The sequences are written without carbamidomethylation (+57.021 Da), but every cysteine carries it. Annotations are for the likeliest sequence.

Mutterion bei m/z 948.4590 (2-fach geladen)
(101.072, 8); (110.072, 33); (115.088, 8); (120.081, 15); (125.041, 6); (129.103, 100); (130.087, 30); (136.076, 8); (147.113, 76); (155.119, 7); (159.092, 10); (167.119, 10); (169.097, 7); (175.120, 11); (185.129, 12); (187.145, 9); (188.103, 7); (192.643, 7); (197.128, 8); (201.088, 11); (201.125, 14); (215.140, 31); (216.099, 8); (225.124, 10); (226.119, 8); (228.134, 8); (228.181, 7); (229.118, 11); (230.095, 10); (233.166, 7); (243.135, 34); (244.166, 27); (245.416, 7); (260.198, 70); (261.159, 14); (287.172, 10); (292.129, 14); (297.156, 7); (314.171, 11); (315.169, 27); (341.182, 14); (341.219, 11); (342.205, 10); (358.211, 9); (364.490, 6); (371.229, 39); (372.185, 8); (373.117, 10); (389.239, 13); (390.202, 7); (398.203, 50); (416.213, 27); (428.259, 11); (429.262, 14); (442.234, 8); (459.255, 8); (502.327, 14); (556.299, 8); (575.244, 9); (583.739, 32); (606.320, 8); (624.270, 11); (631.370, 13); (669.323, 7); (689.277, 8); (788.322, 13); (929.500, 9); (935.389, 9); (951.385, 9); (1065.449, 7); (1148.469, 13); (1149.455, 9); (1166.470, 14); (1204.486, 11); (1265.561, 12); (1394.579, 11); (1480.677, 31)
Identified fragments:
ion	m/z
y1+ +K	147.113
y2+ +L	260.198
y3+ +E	389.239
y4+ +L	502.327
y5+ +E	631.370
y12+	1480.677
b3+ +KGE	315.169
b4+ +T	416.213
b7+ +PCD	788.322
b8+ +Y	951.385
b9+ +N	1065.449
b10+ +T	1166.470
b10++	583.739
b11+ +V	1265.561
b12+ +E	1394.579
y1-H2O+	129.103
y1-NH3+	130.087
y3-H2O+	371.229
b2-NH3+	169.097
b3-H2O+	297.156
b4-H2O+	398.203
b10-H2O+	1148.469
b10-NH3+	1149.455
b11-H2O++	624.270
b12-NH3++	689.277
a3+	287.172
internal NT-CO	188.103
internal TV	201.125
internal EL-CO	215.140
internal NT	216.099
internal EL-H2O	225.124
internal VE	229.118
internal EL	243.135
internal VEL	342.205
internal PCD	373.117
imm(Y)	136.076
Candidate: KGETPCDYNTVELELK
Posterior probability: 99%
Alternatives: none found
Mods: only the fixed ones
Molecular formula: C81H130N20O30S
Theoretical neutral mass: 1894.8982 Da
Explained intensity: 65%
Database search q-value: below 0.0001
Stretches of unproven order: K1-E3, P5-D7

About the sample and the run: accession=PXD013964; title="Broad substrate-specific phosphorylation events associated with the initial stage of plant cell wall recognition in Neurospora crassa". The sample originates from Neurospora crassa. Experimental condition: strain: FGSC 2489; genotype: wild type; medium: Vogel's salts, pre-grown on 2% sucrose; treatment: cellobiose; dose: 0.5%; time: 2 minute. The protease used was trypsin. The mass spectrometer was Q Exactive.